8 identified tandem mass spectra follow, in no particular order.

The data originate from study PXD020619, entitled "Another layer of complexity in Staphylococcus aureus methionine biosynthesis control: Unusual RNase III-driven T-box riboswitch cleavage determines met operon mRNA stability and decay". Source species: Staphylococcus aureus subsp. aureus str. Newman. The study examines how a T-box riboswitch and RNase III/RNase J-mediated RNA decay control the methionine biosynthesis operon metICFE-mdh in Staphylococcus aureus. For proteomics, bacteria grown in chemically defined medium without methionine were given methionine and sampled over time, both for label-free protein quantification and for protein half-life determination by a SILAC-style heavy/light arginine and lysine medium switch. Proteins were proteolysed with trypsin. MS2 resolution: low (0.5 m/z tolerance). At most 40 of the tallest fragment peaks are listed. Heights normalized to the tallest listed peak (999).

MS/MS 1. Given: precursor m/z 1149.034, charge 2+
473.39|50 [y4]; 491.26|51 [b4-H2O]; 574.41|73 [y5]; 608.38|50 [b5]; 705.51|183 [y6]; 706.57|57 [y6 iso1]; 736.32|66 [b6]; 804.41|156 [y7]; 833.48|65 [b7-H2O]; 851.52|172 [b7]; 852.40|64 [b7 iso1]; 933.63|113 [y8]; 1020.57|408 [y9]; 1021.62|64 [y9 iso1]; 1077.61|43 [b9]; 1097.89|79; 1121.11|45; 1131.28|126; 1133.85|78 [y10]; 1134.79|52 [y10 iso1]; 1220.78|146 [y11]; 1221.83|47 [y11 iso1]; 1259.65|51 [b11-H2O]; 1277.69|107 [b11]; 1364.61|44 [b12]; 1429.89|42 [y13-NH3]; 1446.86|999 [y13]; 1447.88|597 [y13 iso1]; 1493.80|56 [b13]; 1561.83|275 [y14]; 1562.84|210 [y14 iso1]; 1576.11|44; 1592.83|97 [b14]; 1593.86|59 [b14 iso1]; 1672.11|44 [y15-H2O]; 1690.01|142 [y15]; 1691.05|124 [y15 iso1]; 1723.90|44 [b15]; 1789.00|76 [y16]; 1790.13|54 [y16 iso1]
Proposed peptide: YSEEVQDPESLSEVMTNAIR
Est. probability: 99%
Monoisotopic mass: 2296.0529 Da | Intensity explained: 94% | Protein's organism: Staphylococcus aureus

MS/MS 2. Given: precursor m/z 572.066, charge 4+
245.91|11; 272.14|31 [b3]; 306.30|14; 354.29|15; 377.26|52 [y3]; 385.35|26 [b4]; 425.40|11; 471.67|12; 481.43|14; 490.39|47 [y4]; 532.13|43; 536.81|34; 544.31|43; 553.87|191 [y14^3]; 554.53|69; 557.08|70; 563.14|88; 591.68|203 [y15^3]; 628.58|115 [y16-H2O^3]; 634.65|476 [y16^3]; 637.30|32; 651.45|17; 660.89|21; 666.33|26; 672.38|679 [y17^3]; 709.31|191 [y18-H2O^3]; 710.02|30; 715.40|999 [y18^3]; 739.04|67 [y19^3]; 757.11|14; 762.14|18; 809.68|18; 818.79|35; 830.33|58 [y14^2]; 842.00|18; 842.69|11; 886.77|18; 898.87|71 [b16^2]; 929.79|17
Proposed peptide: AAELELPLTKEEKETLIAMR
Est. probability: 99%
Monoisotopic mass: 2284.2348 Da | Intensity explained: 82%

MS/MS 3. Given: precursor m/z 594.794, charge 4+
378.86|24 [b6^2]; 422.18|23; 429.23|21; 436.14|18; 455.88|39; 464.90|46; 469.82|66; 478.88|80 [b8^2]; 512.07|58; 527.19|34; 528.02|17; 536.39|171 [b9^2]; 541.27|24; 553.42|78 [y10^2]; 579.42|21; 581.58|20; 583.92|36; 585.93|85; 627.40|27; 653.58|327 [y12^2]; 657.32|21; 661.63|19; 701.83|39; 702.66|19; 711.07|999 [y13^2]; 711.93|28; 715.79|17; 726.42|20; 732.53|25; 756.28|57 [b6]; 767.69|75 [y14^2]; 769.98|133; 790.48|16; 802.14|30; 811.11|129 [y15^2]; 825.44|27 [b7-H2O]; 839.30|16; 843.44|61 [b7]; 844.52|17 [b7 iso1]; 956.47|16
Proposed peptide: VNHEFESLDLSSEVEKGESIK
Est. probability: 90%
Monoisotopic mass: 2375.1492 Da | Intensity explained: 69% | Protein's organism: Staphylococcus aureus

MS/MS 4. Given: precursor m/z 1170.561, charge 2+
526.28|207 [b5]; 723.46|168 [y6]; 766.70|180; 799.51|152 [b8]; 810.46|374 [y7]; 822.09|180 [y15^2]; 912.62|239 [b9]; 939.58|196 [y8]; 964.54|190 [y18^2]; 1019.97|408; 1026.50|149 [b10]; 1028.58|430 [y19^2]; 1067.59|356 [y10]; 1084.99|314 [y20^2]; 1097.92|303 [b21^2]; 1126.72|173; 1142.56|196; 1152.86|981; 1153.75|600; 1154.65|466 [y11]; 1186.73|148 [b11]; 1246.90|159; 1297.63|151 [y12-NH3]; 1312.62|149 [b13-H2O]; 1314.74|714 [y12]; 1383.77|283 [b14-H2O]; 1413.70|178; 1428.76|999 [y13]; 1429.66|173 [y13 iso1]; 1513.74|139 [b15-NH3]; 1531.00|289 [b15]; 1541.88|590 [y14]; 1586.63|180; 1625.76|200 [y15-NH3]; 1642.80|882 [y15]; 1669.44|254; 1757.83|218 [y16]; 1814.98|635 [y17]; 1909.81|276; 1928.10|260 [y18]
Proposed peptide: NGLQLGDTLNC(+57.02)SGAESYKEGVK
Est. probability: 99%
Monoisotopic mass: 2339.1063 Da | Intensity explained: 73% | Protein's organism: Staphylococcus aureus

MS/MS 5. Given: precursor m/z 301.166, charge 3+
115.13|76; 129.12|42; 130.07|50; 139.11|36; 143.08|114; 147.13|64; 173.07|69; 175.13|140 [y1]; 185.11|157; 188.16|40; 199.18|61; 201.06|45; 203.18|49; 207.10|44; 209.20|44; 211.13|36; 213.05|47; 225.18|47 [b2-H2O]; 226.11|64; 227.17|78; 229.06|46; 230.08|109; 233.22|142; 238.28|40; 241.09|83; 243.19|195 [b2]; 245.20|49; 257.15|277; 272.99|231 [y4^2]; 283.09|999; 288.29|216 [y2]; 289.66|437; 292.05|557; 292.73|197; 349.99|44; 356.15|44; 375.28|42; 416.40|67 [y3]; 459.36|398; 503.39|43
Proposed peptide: KNDQQIR
Est. probability: 90%
Monoisotopic mass: 900.4777 Da | Intensity explained: 16% | Protein's organism: Staphylococcus aureus

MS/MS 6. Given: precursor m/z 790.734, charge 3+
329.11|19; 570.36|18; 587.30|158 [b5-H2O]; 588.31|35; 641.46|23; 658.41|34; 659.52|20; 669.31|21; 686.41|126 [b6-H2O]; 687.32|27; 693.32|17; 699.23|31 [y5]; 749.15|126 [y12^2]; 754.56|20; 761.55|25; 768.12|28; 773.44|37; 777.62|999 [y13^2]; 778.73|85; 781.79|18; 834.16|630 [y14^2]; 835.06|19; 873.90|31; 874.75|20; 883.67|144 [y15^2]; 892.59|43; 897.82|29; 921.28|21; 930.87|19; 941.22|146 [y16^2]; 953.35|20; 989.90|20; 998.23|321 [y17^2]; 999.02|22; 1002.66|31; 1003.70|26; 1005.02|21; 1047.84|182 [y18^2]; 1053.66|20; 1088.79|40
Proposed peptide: EFVNDVLGPQDDITKFEYLK
Est. probability: 90%
Monoisotopic mass: 2369.1791 Da | Intensity explained: 78% | Protein's organism: Staphylococcus aureus

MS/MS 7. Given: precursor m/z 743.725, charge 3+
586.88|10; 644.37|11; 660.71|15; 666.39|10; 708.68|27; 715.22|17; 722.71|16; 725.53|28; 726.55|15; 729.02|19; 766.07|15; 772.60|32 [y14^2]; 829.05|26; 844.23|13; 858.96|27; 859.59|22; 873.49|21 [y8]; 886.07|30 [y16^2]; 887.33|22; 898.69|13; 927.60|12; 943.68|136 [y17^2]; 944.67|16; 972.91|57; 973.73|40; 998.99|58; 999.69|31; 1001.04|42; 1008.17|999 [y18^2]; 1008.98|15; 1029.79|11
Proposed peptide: TIEDNLSELILDGNQIEGKK
Est. probability: 90%
Monoisotopic mass: 2228.1536 Da | Intensity explained: 68% | Protein's organism: Staphylococcus aureus

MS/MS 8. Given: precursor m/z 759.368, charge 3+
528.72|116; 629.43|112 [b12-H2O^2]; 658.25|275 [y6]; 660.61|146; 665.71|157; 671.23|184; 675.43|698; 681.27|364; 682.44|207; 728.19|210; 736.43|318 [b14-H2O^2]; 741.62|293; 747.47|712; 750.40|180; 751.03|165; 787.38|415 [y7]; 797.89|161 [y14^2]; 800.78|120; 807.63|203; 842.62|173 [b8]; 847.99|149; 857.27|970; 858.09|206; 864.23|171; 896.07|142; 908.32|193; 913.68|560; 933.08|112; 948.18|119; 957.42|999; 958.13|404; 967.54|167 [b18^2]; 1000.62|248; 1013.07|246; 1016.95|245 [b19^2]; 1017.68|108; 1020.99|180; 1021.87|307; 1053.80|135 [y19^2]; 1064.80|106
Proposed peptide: LGANNLVC(+57.02)TMNSTIEEGEVPK
Est. probability: 90%
Monoisotopic mass: 2275.0824 Da | Intensity explained: 18% | Protein's organism: Staphylococcus aureus